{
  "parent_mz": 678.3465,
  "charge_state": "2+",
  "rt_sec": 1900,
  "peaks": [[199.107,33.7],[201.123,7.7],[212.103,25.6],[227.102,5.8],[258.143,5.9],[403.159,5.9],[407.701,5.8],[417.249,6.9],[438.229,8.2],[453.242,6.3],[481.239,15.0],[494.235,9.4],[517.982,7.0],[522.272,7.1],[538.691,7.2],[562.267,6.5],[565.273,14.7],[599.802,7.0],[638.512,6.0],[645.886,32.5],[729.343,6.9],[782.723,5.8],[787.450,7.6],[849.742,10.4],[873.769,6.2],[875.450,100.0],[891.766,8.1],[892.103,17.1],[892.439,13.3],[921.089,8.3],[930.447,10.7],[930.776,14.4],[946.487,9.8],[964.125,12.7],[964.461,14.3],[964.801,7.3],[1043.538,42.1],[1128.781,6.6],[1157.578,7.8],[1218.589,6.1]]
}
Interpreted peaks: b_2 at 199.107, int. PN at 212.103, y_2-H2O at 258.143, y_7(2+) at 438.229, a_5 at 453.242, b_5 at 481.239, y_9(2+) at 522.272, int. PPLEYE at 729.343, y_7 at 875.450, y_8 at 946.487, y_9 at 1043.538, y_10 at 1157.578
Matches:
- TPNPAPPLEYEK - 90%
Modifications: none | Mass error: +1.2 ppm | Intensity explained: 50% | Bonds covered: 4 of 11 | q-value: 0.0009

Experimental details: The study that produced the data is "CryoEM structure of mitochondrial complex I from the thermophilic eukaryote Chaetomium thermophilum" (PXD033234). The sample was taken from Thermochaetoides thermophila. Conditions of this sample: material: purified mitochondrial complex I. The enzyme used for digestion was trypsin. Fragmentation by HCD; spectra measured on Orbitrap Fusion Lumos.